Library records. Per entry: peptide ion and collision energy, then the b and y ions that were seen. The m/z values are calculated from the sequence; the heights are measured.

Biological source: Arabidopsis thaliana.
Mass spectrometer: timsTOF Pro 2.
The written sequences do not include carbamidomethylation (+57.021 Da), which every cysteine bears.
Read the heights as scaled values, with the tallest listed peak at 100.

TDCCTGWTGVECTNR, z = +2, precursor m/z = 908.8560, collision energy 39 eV
m/z: 377.113 Int.: 26 (b3)
m/z: 390.210 Int.: 52 (y3)
m/z: 550.240 Int.: 28 (y4)
m/z: 638.191 Int.: 100 (b5)
m/z: 679.283 Int.: 66 (y5)
m/z: 695.212 Int.: 20 (b6)
m/z: 835.373 Int.: 40 (y7)
m/z: 881.292 Int.: 33 (b7)
m/z: 936.420 Int.: 56 (y8)
m/z: 982.339 Int.: 14 (b8)
m/z: 1138.429 Int.: 19 (b10)
m/z: 1179.521 Int.: 33 (y10)
m/z: 1440.599 Int.: 12 (y12)

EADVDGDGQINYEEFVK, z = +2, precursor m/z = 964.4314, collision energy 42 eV
m/z: 393.250 Int.: 51 (y3)
m/z: 415.182 Int.: 78 (b4)
m/z: 530.209 Int.: 65 (b5)
m/z: 651.335 Int.: 75 (y5)
m/z: 702.258 Int.: 31 (b7)
m/z: 814.398 Int.: 51 (y6)
m/z: 887.338 Int.: 100 (b9)
m/z: 928.441 Int.: 58 (y7)
m/z: 1041.525 Int.: 77 (y8)
m/z: 1114.465 Int.: 92 (b11)
m/z: 1169.584 Int.: 79 (y9)
m/z: 1277.528 Int.: 78 (b12)
m/z: 1341.632 Int.: 40 (y11)
m/z: 1513.681 Int.: 61 (y13)

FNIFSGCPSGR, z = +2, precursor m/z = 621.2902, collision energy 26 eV
m/z: 262.119 Int.: 100 (b2)
m/z: 375.203 Int.: 81 (b3)
m/z: 416.225 Int.: 85 (y4)
m/z: 522.271 Int.: 64 (b4)
m/z: 576.256 Int.: 78 (y5)
m/z: 609.303 Int.: 61 (b5)
m/z: 633.277 Int.: 78 (y6)
m/z: 720.309 Int.: 98 (y7)
m/z: 867.378 Int.: 83 (y8)
m/z: 980.462 Int.: 85 (y9)
m/z: 1094.505 Int.: 52 (y10)

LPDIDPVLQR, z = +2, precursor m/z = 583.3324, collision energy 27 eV
m/z: 416.262 Int.: 55 (y3)
m/z: 439.255 Int.: 27 (b4)
m/z: 554.282 Int.: 29 (b5)
m/z: 612.383 Int.: 100 (y5)
m/z: 727.410 Int.: 9 (y6)
m/z: 840.494 Int.: 29 (y7)
m/z: 955.521 Int.: 29 (y8)

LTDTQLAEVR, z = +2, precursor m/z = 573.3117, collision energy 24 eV
m/z: 215.139 Int.: 34 (b2)
m/z: 274.187 Int.: 41 (y2)
m/z: 431.214 Int.: 39 (b4)
m/z: 474.267 Int.: 100 (y4)
m/z: 559.272 Int.: 24 (b5)
m/z: 587.351 Int.: 48 (y5)
m/z: 672.356 Int.: 32 (b6)
m/z: 715.410 Int.: 33 (y6)
m/z: 816.457 Int.: 47 (y7)
m/z: 872.436 Int.: 67 (b8)
m/z: 931.484 Int.: 34 (y8)
m/z: 1032.532 Int.: 34 (y9)

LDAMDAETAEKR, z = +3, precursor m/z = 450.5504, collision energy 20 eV
m/z: 300.155 Int.: 44 (b3)
m/z: 303.214 Int.: 36 (y2)
m/z: 402.714 Int.: 100 (y7^2)
m/z: 432.257 Int.: 54 (y3)
m/z: 503.294 Int.: 93 (y4)
m/z: 525.748 Int.: 67 (y9^2)
m/z: 561.266 Int.: 90 (y10^2)
m/z: 604.341 Int.: 73 (y5)
m/z: 618.780 Int.: 82 (y11^2)
m/z: 733.384 Int.: 86 (y6)
m/z: 919.448 Int.: 61 (y8)
m/z: 1050.488 Int.: 27 (y9)

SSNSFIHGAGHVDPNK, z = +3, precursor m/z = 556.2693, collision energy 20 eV
m/z: 358.208 Int.: 27 (y3)
m/z: 473.235 Int.: 98 (y4)
m/z: 523.215 Int.: 11 (b5)
m/z: 636.299 Int.: 56 (b6)
m/z: 646.331 Int.: 100 (y12^2)
m/z: 655.300 Int.: 80 (b13^2)
m/z: 709.363 Int.: 59 (y6)
m/z: 760.847 Int.: 66 (b15^2)